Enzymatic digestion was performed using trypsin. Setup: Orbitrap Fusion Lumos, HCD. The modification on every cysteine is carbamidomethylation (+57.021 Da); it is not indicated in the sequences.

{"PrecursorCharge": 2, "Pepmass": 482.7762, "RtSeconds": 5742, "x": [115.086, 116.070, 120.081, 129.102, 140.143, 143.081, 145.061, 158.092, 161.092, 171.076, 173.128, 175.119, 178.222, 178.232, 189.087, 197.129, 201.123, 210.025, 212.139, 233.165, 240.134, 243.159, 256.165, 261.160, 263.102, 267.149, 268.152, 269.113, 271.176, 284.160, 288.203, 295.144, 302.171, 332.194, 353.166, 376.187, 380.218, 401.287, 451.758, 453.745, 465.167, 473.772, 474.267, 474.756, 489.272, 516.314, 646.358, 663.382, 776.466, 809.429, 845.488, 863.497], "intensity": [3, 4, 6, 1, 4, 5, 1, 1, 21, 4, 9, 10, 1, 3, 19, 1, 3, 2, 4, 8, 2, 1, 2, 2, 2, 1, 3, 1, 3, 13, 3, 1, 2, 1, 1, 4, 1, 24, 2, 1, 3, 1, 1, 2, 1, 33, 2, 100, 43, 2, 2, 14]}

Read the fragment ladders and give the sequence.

The precursor ion at m/z 482.7762 carries charge 2+, so its neutral mass is 963.538 Da.

The y series is read from the C-terminus and starts from water plus a proton (19.018):
y1 175.119: +156.101 = R
y2 288.203: +113.084 = L/I
y3 401.287: +113.084 = L/I
y4 516.314: +115.027 = D
y5 663.382: +147.068 = F
y6 776.466: +113.084 = L/I
y7 863.497: +87.031 = S
MH+ minus the last y ion: 101.05 = T

b series, reading in from the N-terminus, initial value a proton (1.007):
b2 189.087: +188.080 = possibly G + M, or S + T (order not shown)
b3 302.171: +113.084 = L/I

The matched sequence, TSIFDILR, has a theoretical mass of 963.539 Da. The mass differences alone cannot distinguish L from I.

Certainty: almost certain, 99%
Peak annotations: 120.08 is Imm-F; 158.09 is y(1)-NH3; 161.09 is a(2); 171.08 is b(2)-H2O; 173.13 is int(SI-CO); 175.12 is y(1); 189.09 is b(2); 201.12 is int(SI); 233.17 is int(IF-CO); 261.16 is int(IF); 263.10 is int(FD); 271.18 is y(2)-NH3; 284.16 is b(3)-H2O; 288.20 is y(2); 302.17 is b(3); 332.19 is y(5)(2+); 376.19 is int(IFD); 401.29 is y(3); 473.77 is precursor-H2O(2+); 474.27 is precursor-NH3(2+); 489.27 is int(IFDI); 516.31 is y(4); 646.36 is y(5)-NH3; 663.38 is y(5); 776.47 is y(6); 845.49 is y(7)-H2O; 863.50 is y(7)